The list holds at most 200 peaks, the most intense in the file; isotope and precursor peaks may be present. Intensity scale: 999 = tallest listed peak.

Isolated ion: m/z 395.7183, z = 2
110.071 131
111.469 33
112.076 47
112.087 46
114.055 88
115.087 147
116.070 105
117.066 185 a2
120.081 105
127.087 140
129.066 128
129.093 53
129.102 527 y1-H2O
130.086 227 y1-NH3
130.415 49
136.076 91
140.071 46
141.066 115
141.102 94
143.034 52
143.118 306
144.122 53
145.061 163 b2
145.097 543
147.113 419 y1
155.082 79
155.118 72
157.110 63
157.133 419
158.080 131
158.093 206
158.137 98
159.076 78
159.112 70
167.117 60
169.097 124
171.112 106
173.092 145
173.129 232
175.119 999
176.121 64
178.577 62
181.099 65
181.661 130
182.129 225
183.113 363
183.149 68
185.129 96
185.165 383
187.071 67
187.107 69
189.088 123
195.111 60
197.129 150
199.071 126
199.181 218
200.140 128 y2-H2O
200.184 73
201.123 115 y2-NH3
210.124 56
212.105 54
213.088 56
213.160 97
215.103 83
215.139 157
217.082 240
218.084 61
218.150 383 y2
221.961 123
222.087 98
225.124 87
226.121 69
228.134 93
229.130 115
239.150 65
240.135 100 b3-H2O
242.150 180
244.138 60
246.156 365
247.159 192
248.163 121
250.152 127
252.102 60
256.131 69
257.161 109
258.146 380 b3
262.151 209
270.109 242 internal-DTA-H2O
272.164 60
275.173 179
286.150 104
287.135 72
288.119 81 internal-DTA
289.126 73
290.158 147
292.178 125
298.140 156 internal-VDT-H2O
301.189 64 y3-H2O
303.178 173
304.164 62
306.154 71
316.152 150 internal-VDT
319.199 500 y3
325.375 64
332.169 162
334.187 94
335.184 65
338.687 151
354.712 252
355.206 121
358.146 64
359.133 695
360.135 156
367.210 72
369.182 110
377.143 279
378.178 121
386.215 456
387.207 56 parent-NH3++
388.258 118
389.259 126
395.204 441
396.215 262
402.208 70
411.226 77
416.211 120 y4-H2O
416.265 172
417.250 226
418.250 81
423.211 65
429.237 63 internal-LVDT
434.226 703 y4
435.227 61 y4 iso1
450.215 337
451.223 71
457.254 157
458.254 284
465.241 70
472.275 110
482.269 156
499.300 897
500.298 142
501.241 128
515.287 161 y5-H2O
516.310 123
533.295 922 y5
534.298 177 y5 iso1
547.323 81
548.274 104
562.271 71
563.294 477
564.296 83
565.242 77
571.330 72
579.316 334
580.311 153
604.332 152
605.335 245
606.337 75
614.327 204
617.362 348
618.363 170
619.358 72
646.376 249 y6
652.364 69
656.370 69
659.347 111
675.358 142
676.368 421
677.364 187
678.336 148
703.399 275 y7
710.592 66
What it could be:
* SGLVDTAK, 0.99
Molecular formula: C33H59N9O13 | Bond coverage: 7 of 7 | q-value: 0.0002 | Order not shown by the fragments: none

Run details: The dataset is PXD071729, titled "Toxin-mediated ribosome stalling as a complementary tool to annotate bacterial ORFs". In terms of species, the sample is from Mycobacterium tuberculosis H37Rv. Digestion: trypsin. The peptides were measured on Orbitrap Eclipse.